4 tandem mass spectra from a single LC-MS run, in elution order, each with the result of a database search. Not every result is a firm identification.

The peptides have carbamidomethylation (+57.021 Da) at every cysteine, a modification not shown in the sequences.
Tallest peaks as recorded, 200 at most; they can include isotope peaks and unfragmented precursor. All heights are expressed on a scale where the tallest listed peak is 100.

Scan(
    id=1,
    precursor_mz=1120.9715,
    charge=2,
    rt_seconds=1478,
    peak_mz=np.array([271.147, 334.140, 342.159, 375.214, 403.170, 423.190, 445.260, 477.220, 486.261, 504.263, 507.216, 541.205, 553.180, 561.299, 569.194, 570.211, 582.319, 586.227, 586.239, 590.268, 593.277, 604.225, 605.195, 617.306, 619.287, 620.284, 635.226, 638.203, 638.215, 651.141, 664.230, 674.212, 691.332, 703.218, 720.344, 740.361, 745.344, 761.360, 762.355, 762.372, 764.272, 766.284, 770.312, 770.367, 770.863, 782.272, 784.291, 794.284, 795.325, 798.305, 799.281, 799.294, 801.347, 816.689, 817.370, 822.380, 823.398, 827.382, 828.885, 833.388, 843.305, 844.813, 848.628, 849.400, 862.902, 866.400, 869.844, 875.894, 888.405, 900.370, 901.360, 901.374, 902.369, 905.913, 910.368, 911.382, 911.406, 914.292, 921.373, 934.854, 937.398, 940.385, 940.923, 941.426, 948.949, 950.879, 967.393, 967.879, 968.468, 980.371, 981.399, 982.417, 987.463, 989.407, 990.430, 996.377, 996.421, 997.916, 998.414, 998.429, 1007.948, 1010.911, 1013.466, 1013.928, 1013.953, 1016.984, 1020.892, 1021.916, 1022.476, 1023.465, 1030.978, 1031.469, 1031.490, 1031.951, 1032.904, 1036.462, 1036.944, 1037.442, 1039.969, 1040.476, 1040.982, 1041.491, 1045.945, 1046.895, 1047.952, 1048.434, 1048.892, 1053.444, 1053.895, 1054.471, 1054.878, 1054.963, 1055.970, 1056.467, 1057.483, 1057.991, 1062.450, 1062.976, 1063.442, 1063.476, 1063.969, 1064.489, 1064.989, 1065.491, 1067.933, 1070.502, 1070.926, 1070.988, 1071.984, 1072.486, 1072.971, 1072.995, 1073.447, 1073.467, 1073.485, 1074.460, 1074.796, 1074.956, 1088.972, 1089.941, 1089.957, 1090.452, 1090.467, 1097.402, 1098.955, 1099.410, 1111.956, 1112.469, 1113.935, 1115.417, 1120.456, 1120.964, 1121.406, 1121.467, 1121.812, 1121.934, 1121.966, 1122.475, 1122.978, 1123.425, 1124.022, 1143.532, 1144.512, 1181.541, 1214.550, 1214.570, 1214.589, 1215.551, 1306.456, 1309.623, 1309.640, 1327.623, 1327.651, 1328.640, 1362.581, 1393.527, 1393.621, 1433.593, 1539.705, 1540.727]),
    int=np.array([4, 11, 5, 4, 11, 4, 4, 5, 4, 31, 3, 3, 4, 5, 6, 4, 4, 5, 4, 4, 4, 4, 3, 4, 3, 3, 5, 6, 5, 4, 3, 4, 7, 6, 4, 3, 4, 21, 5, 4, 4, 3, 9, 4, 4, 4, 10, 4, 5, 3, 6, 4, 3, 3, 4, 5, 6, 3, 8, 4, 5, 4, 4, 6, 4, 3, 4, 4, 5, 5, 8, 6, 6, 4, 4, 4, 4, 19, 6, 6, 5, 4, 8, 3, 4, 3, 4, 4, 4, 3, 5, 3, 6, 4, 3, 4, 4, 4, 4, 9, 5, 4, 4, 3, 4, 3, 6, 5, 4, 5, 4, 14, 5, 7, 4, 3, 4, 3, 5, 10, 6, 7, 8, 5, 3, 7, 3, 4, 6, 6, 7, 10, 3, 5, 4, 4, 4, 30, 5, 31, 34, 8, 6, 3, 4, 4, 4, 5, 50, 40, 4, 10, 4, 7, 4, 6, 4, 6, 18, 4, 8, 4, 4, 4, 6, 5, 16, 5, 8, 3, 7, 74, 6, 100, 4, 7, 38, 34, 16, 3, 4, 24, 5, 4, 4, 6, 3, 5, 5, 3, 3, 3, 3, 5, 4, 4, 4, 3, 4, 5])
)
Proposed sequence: VM(+15.99)SS(+79.97)SNPDLAGTHSAADEEVK (prob. 55%) / VM(+15.99)SSS(+79.97)NPDLAGTHSAADEEVK (prob. 40%)
The doubt is over which residue is modified.
Taxon: Homo sapiens
What each peak is (first sequence): 1121.467 [parent(2+) iso1] | 1120.964 [parent(2+)] | 1071.984 [parent-H3PO4(2+)] | 1072.486 [parent-H3PO4(2+) iso1] | 1121.966 [parent(2+) iso2] | 1122.475 [parent(2+) iso3] | 504.263 [y4] | 1143.532 [y11] | 761.360 [y7] | 914.292 [b8] | 1088.972 [parent-CH4SO(2+)] | 1111.956 [parent-H2O(2+)] | 334.140 [b3] | 403.170 [b4-H3PO4] | 1072.995 [parent-H3PO4(2+) iso2] | 1214.570 [y12] | 799.281 [b7] | 638.215 [b6-CH4SO] | 1393.527 [b13] | 948.949 [y19-H3PO4(2+)] | 997.916 [y19(2+)] | 1539.705 [y15] | 989.407 [y19-NH3(2+)] | 770.367 [y15(2+)] | 998.414 [y19(2+) iso1] | 604.225 [b6-H3PO4] | 486.261 [y4-H2O] | 770.863 [y15(2+) iso1] | 1309.640 [y13-H2O] | 619.287 [y5] | 1327.651 [y13] | 827.382 [y16(2+)]

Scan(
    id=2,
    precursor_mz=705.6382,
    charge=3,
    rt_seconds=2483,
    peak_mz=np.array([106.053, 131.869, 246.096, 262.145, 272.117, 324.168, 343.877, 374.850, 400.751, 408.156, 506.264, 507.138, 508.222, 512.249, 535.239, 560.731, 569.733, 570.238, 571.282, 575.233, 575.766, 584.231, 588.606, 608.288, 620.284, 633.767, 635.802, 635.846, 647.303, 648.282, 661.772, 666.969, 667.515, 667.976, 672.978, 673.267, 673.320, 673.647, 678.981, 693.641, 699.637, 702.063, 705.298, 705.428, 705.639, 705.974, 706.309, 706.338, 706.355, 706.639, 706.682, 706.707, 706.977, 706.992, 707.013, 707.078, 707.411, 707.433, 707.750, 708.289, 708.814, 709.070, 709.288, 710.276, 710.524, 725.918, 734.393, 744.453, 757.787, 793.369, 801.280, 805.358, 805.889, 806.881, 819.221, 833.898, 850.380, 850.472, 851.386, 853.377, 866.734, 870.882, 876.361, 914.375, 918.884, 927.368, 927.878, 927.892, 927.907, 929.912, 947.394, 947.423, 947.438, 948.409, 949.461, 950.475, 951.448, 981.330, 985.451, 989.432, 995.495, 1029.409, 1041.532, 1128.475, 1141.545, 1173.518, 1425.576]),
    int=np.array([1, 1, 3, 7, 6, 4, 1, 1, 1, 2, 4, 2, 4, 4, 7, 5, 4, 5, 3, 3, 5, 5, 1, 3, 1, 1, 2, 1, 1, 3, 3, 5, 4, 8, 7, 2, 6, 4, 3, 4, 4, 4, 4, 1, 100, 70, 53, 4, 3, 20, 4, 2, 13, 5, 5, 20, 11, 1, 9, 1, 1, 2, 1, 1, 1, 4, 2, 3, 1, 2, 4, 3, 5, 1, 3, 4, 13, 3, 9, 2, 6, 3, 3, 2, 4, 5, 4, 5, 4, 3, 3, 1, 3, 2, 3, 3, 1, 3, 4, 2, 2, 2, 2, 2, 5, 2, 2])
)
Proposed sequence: HS(+79.97)SNPPLESHVGWVMDSR (prob. 45%) / HSSNPPLES(+79.97)HVGWVMDSR (prob. 25%) / HSS(+79.97)NPPLESHVGWVMDSR (prob. 20%)
The doubt is over which residue is modified.
Taxon: Homo sapiens
What each peak is (first sequence): 705.639 [parent(3+)] | 705.974 [parent(3+) iso1] | 706.309 [parent(3+) iso2] | 706.639 [parent(3+) iso3] | 672.978 [parent-H3PO4(3+)] | 324.168 [int(SHV)] | 508.222 [y4] | 699.637 [parent-H2O(3+)] | 918.884 [b16-NH3(2+)] | 949.461 [y8] | 1029.409 [b9] | 989.432 [y17(2+)] | 793.369 [y6]

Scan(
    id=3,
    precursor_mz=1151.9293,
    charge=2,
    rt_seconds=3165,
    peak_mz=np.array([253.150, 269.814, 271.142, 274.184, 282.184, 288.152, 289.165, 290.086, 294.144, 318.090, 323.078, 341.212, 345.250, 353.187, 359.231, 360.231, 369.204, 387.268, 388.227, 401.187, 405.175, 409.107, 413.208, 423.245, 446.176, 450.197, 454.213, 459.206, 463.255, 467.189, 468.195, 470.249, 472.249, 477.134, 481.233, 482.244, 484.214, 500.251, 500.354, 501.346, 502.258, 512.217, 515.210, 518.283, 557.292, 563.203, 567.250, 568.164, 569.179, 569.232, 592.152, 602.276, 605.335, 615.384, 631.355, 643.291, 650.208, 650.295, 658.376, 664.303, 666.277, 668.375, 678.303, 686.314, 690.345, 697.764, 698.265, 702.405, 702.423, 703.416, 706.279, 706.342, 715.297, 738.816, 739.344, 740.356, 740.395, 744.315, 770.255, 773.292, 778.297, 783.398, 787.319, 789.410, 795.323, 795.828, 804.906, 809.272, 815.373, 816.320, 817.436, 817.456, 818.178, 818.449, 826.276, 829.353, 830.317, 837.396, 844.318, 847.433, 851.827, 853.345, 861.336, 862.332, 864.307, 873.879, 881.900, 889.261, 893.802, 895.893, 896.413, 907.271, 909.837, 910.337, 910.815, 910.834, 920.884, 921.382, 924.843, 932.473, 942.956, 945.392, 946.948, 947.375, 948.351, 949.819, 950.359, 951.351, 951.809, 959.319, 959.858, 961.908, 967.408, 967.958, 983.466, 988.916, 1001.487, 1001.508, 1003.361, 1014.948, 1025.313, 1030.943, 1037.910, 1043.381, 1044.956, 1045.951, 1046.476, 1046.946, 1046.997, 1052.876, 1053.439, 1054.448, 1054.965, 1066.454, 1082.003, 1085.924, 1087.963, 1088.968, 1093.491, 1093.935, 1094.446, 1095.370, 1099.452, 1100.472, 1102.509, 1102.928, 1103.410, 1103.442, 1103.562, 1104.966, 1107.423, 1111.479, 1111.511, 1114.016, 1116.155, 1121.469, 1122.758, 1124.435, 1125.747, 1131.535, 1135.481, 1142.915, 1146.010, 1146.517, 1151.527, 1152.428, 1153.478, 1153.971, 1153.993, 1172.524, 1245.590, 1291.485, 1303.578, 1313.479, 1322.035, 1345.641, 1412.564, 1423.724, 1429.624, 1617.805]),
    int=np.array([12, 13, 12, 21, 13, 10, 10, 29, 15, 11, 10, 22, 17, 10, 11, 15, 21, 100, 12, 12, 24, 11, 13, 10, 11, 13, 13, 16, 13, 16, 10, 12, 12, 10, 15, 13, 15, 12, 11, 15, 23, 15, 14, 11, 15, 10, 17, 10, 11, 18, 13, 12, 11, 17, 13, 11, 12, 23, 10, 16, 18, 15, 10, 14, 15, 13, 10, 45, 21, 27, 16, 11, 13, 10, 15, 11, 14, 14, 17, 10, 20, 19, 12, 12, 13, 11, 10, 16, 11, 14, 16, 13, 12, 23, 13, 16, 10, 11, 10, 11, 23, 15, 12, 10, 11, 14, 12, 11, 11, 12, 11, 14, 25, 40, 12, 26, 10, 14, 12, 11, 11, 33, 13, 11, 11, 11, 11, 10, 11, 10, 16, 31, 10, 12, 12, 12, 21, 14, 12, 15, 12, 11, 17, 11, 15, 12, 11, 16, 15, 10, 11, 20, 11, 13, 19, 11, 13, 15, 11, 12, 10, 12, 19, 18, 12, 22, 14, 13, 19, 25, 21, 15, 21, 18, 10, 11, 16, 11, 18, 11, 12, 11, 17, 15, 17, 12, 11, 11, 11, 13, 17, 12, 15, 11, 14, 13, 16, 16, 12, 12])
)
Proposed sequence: LSSVMCDS(+79.97)DES(+79.97)DDSDILVR (prob. 70%) / LS(+79.97)SVMCDSDES(+79.97)DDSDILVR (prob. 10%) / LSS(+79.97)VMCDSDES(+79.97)DDSDILVR (prob. 10%)
The doubt is over which residue is modified.
Taxon: Homo sapiens
What each peak is (first sequence): 387.268 [y3] | 910.337 [y15-H3PO4(2+) iso1] | 910.834 [y15-H3PO4(2+) iso2] | 909.837 [y15-H3PO4(2+)] | 650.295 [a6] | 1102.928 [parent-H3PO4(2+)] | 702.423 [y6] | 369.204 [b4-H2O] | 274.184 [y2] | 1001.487 [y9-H3PO4] | 1099.452 [y9] | 615.384 [y5] | 817.436 [y7] | 1412.564 [y12-H3PO4] | 1095.370 [y18(2+)] | 500.251 [b5-H2O] | 932.473 [y8] | 949.819 [y15-H2O(2+)] | 500.354 [y4] | 1142.915 [parent-H2O(2+)] | 288.152 [b3] | 844.318 [y14-H3PO4(2+)] | 678.303 [b6]

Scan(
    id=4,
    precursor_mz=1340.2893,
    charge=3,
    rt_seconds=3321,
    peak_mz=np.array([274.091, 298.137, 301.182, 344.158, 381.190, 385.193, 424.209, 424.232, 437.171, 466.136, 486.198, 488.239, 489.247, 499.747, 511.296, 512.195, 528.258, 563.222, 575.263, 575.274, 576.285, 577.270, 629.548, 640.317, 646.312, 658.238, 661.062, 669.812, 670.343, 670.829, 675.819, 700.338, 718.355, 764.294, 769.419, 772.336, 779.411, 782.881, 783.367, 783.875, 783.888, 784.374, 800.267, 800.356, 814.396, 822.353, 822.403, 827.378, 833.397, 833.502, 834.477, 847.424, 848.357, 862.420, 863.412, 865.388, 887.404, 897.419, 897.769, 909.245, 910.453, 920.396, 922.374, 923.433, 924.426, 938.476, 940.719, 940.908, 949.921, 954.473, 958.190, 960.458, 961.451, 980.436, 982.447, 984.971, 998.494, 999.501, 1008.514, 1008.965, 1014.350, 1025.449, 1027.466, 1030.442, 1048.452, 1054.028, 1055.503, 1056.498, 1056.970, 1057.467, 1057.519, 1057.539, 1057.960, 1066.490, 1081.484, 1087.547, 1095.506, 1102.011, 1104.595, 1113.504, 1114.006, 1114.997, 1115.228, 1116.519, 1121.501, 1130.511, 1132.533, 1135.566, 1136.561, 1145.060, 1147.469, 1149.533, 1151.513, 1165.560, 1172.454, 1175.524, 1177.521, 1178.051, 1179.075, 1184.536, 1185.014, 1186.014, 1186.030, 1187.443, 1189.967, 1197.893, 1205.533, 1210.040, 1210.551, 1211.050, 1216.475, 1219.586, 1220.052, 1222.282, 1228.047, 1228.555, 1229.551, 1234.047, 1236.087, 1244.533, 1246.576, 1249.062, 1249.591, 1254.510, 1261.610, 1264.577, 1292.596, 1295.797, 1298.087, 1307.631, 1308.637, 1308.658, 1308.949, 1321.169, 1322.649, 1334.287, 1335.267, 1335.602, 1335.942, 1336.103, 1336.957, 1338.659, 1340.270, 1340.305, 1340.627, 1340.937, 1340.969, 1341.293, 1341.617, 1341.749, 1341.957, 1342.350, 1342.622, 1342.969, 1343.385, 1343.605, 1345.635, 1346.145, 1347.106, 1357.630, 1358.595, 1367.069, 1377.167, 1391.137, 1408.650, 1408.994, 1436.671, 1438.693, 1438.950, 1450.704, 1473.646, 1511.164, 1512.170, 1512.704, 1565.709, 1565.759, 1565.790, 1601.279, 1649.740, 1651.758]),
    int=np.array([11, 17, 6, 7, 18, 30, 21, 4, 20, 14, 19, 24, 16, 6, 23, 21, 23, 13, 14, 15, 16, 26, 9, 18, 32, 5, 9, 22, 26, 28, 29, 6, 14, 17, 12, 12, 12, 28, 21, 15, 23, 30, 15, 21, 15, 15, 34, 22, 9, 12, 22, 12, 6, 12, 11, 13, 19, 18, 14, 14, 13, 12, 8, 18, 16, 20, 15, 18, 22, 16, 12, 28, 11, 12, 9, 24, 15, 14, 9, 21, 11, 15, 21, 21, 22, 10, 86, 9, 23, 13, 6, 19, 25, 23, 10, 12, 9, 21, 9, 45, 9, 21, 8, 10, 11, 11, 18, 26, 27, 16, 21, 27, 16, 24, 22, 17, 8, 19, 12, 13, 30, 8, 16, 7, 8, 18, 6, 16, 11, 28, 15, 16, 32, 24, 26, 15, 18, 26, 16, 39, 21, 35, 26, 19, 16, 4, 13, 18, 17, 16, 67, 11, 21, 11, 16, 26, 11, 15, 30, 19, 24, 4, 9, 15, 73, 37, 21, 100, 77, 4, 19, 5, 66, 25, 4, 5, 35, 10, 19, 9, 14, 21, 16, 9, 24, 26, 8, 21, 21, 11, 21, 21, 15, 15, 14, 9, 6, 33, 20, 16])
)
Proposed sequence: QS(+79.97)HFPETLGPPSASSPESPVLAASPEPWGPSPAASPESR (prob. 70%) / QSHFPET(+79.97)LGPPSASSPESPVLAASPEPWGPSPAASPESR (prob. 10%) / QSHFPETLGPPSASS(+79.97)PESPVLAASPEPWGPSPAASPESR (prob. 5%)
The doubt is over which residue is modified.
Taxon: Homo sapiens
What each peak is (first sequence): 1055.503 [y11] | 1113.504 [b21(2+)] | 646.312 [y6] | 782.881 [y15(2+)] | 1228.047 [b24(2+)] | 1334.287 [parent-H2O(3+)] | 1135.566 [b23-H3PO4(2+)] | 1057.960 [b20(2+) iso2] | 488.239 [y4] | 528.258 [y11(2+)] | 1056.970 [b20(2+)] | 669.812 [y13(2+)] | 1048.452 [b20-NH3(2+)] | 1511.164 [b29(2+)] | 1473.646 [b28-H2O(2+)] | 1254.510 [b11-NH3] | 897.419 [y18(2+)] | 1175.524 [b23-H2O(2+)] | 1322.649 [y27-NH3(2+)] | 1651.758 [y16] | 489.247 [y4 iso1] | 1307.631 [parent-H3PO4(3+)] | 814.396 [y8] | 998.494 [y10] | 575.274 [y5] | 1228.555 [b24(2+) iso1] | 999.501 [y10 iso1] | 1184.536 [b23(2+)] | 1057.467 [b20(2+) iso1] | 1179.075 [b24-H3PO4(2+)] | 1114.006 [b21(2+) iso1] | 1340.270 [parent(3+)] | 1056.498 [y11 iso1] | 499.747 [y10(2+)] | 1338.659 [y13]

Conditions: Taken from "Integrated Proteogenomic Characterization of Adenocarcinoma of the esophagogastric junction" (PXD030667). Origin (species): Homo sapiens. Protease used: trypsin. Data acquired on autoflex.